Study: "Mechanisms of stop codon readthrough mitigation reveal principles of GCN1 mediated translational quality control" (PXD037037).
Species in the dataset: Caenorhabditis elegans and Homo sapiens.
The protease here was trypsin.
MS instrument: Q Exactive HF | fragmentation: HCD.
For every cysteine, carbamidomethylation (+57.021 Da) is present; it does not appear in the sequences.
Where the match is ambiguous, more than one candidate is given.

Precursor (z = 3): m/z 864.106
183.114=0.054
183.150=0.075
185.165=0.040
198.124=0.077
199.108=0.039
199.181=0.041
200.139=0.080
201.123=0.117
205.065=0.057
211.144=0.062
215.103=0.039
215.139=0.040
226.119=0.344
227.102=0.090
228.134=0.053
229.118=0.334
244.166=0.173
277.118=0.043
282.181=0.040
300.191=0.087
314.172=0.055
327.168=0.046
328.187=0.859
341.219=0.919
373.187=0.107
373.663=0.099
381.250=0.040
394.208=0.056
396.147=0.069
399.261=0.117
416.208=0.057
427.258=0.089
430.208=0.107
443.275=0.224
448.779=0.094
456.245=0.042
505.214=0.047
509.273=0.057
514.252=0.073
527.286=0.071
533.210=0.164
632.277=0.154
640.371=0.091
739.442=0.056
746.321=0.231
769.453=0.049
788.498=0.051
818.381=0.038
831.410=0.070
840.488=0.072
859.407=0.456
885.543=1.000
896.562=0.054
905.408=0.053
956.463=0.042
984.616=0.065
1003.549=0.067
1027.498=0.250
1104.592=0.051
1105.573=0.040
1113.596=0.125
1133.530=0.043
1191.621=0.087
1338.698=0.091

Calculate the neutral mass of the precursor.
Computed: 2589.296 Da. Method: (m/z − 1.00728) × 3.

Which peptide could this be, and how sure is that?
[Acetyl]-SEHHVNIPAPQFSTYATVIDPPK
Confidence: secure, 99%

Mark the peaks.
y2 at 244.166, y3 at 341.219, y4 at 456.245, y7 at 769.453, y8 at 840.488, y9 at 1003.549, y10 at 1104.592, y11 at 1191.621, y12 at 1338.698, b3 at 396.147, b4 at 533.210, b5 at 632.277, b6 at 746.321, b6^2 at 373.663, b7 at 859.407, b7^2 at 430.208, b8 at 956.463, b9 at 1027.498, b9^2 at 514.252, a4 at 505.214, a7 at 831.410, int IPA at 282.181, int VID at 328.187, int PQF at 373.187, int PAPQ at 394.208

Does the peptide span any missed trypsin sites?
No missed sites.

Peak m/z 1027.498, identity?
For m/z 1027.498, the assignment is b9: the first 9 residues (SEHHVNIPA), charge 1+.